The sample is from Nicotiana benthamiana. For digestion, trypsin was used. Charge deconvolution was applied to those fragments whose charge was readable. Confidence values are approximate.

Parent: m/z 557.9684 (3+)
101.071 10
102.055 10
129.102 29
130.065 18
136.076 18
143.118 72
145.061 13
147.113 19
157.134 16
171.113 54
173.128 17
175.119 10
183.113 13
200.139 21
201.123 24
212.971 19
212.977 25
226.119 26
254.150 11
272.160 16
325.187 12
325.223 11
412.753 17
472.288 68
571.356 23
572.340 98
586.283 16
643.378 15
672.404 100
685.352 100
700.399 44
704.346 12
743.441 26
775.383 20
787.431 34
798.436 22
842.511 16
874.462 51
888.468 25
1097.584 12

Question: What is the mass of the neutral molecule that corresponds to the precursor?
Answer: Using (m/z − 1.00728) × 3, the mass is 1670.883 Da.

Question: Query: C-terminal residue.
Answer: Lysine (K).

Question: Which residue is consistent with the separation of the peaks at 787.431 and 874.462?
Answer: Here the gap is 87.031, a match for serine (S) with its residue mass of 87.032.

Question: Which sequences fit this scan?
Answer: GIDKGDVLSSGAPQVTK (prob. 99%)

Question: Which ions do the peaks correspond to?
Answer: 101.071 -> imm. Q, 129.102 -> y1-H2O, 143.118 -> a2, 145.061 -> int(SG), 147.113 -> y1, 171.113 -> b2, 173.128 -> int(LS-CO), 183.113 -> int(LS-H2O), 201.123 -> int(LS), 226.119 -> int(PQ), 325.187 -> int(PQV), 572.340 -> y5, 586.283 -> b6, 643.378 -> y6, 685.352 -> b7, 700.399 -> y7, 787.431 -> y8, 798.436 -> b8, 874.462 -> y9

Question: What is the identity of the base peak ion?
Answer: The peak at m/z 685.352 is the ion b7, which here means the first 7 residues (GIDKGDV), charge 1+.

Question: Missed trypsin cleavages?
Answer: The chain stayed uncut after K4, which makes 1.